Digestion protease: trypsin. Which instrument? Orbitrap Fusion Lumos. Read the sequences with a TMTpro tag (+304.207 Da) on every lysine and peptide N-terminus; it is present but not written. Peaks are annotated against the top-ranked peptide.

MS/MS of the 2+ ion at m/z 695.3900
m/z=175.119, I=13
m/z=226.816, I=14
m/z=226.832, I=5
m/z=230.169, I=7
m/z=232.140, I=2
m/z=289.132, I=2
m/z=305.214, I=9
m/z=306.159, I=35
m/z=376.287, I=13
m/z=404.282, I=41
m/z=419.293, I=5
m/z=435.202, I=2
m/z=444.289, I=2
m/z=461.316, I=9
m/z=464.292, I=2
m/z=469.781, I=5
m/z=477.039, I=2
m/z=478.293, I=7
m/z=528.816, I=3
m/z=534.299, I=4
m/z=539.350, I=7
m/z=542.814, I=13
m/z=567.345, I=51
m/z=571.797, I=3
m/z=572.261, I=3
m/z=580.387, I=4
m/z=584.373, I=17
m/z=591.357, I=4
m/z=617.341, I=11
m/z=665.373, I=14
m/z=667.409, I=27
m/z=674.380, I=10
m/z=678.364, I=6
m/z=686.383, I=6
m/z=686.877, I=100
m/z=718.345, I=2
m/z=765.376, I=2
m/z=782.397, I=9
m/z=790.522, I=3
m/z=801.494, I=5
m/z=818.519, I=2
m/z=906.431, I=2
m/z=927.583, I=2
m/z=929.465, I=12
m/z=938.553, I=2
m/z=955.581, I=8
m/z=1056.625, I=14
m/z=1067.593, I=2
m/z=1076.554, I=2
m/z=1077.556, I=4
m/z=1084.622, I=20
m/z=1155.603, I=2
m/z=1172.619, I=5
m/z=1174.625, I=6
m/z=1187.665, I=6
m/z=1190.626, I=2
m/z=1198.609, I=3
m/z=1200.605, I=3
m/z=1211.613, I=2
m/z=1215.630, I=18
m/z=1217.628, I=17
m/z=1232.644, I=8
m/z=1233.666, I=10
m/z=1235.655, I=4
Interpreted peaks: y1+ +R 175.119, y2+ +M 306.159, y3+ +E 435.202, y4+ +H 572.261, y6+ +PL 782.397, y7+ +F 929.465, b1+ +R 461.316, b4+ +FPL 818.519, b5+ +H 955.581, b5++ 478.293, b6+ +E 1084.622, b6++ 542.814, y2-NH3+ 289.132, y6-NH3+ 765.376, b2-NH3+ 591.357, b4-NH3+ 801.494, b5-NH3+ 938.553, b5-NH3++ 469.781, b6-NH3+ 1067.593, b6-NH3++ 534.299, a2+ 580.387, a4+ 790.522, a5+ 927.583, a6+ 1056.625, p-H2O++ 686.383, p-NH3++ 686.877, whole tag 305.214
What it could be: {"RFPLHEMR": 0.99}
Calculated mass: 1388.7672 Da
Mass error: -1.2 ppm
Intensity explained: 47%
Stretches of unproven order: P3-L4